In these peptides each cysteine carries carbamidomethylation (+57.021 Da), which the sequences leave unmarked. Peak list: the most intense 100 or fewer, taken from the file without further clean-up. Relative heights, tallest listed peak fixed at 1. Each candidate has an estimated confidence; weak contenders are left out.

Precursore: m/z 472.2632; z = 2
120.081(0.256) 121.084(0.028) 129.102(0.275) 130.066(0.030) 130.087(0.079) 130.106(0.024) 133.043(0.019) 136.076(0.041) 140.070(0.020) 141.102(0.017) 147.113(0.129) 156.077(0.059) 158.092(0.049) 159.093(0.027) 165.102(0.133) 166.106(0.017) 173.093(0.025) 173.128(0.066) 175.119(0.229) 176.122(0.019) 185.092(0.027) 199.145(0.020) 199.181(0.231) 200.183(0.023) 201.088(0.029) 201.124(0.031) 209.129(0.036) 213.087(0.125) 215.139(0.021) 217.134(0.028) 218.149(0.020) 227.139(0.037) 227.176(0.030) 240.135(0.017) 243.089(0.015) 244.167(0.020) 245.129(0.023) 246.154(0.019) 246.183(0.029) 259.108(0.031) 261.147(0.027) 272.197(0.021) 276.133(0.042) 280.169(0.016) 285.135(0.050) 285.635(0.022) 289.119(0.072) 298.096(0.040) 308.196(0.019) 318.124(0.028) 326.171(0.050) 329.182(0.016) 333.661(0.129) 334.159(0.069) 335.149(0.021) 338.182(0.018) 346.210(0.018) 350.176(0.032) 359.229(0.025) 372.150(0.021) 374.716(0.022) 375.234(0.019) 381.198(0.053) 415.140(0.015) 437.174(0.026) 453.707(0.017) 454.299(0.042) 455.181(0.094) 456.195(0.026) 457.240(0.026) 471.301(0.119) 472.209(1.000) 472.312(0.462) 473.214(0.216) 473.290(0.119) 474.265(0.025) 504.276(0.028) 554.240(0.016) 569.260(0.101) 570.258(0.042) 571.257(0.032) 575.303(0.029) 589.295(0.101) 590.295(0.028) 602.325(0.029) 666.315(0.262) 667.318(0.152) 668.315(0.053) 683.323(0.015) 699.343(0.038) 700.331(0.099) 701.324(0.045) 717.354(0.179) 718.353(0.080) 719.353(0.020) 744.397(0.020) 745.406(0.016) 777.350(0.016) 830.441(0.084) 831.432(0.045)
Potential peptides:
1. ILQDQQAK (very high, 99%)
Mods: none; Molecular formula: C40H70N12O14; Theoretical neutral mass: 942.5134 Da; Error: -1.7 ppm; Share of listed intensity explained: 23%; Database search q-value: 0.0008; Measured neutral mass: 942.512 Da
Interpreted peaks: 129.102 = y1-H2O | 130.087 = y1-NH3 | 130.106 = y1-H2O 13C | 147.113 = y1 | 199.181 = a2 | 200.183 = a2 13C | 201.124 = y2-NH3 | 218.149 = y2 | 227.176 = b2 | 329.182 = y3-NH3 | 346.210 = y3 | 350.176 = y6-H2O^2 | 372.150 = int QDQ | 457.240 = y4-NH3 | 474.265 = y4 | 589.295 = y5 | 590.295 = y5 13C | 699.343 = y6-H2O | 700.331 = y6-NH3 | 717.354 = y6 | 718.353 = y6 13C | 719.353 = y6 13C2 | 830.441 = y7

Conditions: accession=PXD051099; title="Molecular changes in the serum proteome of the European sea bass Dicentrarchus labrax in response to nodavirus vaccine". The sample under study is from Dicentrarchus labrax. Conditions of this sample: material: blood serum. The digestion used trypsin. Acquisition instrument: Orbitrap Exploris 480.